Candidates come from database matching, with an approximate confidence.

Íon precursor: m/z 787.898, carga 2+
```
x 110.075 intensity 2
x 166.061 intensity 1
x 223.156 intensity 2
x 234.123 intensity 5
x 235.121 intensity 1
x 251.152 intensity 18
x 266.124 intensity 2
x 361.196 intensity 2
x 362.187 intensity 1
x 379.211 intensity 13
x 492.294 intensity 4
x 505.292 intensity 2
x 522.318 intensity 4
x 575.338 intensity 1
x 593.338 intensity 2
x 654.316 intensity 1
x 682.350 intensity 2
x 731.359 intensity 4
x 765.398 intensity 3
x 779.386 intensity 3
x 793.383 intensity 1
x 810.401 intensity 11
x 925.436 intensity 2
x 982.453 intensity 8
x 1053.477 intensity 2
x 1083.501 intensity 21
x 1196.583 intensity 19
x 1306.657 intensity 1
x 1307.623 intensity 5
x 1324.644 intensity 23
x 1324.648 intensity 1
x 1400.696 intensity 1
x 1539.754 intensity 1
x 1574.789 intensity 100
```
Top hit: LHQITGDQC(cam)PHLR, 99%
PTMs: carbamidomethylation on C9; Elemental formula: C66H107N23O20S; Monoisotopic mass: 1573.7783 Da; Share of listed intensity explained: 96%; Cleavages seen: 10 of 12; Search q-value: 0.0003; Residues the ladder does not order: P10-L12
Explained peaks:
y4: 522.32
y5: 682.35
y6: 810.40
y7: 925.44
y8: 982.45
y9: 1083.50
y10: 1196.58
y11: 1324.64
y12^2+: 731.36
b2: 251.15
b3: 379.21
b4: 492.29
b5: 593.34
b7: 765.40
b9: 1053.48
b12: 1400.70
y4-NH3: 505.29
y6-NH3: 793.38
y11-H2O: 1306.66
y11-NH3: 1307.62
y11-NH3^2+: 654.32
b3-H2O: 361.20
b3-NH3: 362.19
b5-H2O: 575.34
a2: 223.16
precursor-NH3^2+: 779.39
precursor: 1574.79
int PH: 235.12
int HQ: 266.12

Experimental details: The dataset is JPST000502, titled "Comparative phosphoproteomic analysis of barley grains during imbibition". Conditions of this sample: organism: Hordeum vulgare; strain: Golden Promise; material: embryo; extract: phosphopeptide enrichment (HAMMOC, titania). Peptides were produced with trypsin as the protease. Acquired on TripleTOF 5600.